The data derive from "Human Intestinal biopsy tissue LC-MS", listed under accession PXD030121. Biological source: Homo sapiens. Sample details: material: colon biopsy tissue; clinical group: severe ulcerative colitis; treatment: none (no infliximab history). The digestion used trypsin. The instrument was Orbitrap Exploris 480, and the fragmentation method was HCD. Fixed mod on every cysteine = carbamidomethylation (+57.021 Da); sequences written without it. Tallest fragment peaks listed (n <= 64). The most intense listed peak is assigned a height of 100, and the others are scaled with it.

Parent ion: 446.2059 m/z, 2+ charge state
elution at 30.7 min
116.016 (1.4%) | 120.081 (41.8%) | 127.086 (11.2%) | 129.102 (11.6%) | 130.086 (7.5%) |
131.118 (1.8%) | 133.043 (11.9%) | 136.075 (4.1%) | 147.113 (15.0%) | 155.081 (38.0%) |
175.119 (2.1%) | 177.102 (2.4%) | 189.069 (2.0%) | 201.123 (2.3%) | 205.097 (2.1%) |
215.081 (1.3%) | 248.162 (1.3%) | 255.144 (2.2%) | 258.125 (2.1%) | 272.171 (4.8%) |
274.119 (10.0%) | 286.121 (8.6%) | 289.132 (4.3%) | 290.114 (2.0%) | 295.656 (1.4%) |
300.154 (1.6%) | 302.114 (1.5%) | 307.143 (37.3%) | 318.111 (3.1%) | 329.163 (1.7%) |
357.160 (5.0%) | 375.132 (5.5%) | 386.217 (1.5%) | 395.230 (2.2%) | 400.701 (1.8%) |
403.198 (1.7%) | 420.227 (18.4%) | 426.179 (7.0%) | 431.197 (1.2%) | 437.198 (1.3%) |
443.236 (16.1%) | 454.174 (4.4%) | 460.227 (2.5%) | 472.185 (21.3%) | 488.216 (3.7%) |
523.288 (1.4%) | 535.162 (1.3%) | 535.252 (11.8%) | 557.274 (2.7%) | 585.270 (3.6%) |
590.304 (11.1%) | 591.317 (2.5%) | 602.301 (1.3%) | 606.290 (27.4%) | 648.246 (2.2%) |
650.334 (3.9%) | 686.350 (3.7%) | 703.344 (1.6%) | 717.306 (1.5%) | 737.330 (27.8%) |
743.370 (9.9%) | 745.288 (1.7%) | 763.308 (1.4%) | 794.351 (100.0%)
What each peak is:
y7	794.351
b2	155.081
y2	307.143
y6	737.330
y5	606.290
b5	472.185
y3	420.227
y1	147.113
imm C(cam)	133.043
y4	535.252
y1-18	129.102
a2	127.086
internal IC	274.119
b3	286.121
y1-17	130.086
internal GMAD	375.132
b4	357.160
b5-18	454.174
y2-18	289.132
b6	585.270
internal MAD	318.111
a6	557.274
a3	258.125
internal GM	189.069
y2-17	290.114
a4	329.163
y3-17	403.198
internal ADI	300.154
precursor-18^2+	437.198
internal MADI	431.197
Candidates:
1) PGMADICK [0.99]
Modifications: only the fixed ones
Mass error: -2.0 ppm
Share of listed intensity explained: 73%
Cleavages seen: 7 of 7
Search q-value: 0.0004
From protein: Prosaposin (PSAP, P07602)
Residues: 235-242
Species: Homo sapiens
Peptide ends: one end was not made by the enzyme
Residues the ladder does not order: none